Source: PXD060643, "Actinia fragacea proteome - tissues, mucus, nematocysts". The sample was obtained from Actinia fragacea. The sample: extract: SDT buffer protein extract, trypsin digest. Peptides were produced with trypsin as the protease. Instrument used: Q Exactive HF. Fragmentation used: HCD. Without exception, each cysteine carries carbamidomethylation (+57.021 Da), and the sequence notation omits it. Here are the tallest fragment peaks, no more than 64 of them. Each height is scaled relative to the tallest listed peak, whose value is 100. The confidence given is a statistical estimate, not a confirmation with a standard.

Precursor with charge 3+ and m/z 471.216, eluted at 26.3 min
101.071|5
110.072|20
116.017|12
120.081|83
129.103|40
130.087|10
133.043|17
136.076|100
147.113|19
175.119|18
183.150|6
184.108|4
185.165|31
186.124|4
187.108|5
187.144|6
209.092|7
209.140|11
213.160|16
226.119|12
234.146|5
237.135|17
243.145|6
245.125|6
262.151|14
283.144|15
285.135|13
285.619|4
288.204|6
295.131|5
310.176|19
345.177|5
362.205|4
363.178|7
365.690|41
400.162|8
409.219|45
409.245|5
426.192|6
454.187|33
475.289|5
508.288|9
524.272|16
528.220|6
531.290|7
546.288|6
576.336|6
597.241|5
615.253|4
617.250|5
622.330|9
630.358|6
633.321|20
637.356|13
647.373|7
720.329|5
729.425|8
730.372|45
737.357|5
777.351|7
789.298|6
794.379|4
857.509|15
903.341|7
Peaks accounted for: 147.113 is y1, 310.176 is y2, 409.245 is y3, 524.272 is y4, 637.356 is y5, 285.135 is b2, 400.162 is b3, 528.220 is b4, 615.253 is b5, 129.103 is y1-H2O, 130.087 is y1-NH3, 597.241 is b5-H2O, 101.071 is imm(Q), 110.072 is imm(H), 120.081 is imm(F), 133.043 is imm(C(cam)), 136.076 is imm(Y)
Sequence: FHDQSCLDVYK, probability 99%
Chemical formula: C62H90N16O20S
Monoisotopic mass: 1410.6238 Da
Explained intensity: 42%
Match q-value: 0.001
Measured neutral mass: 1410.626 Da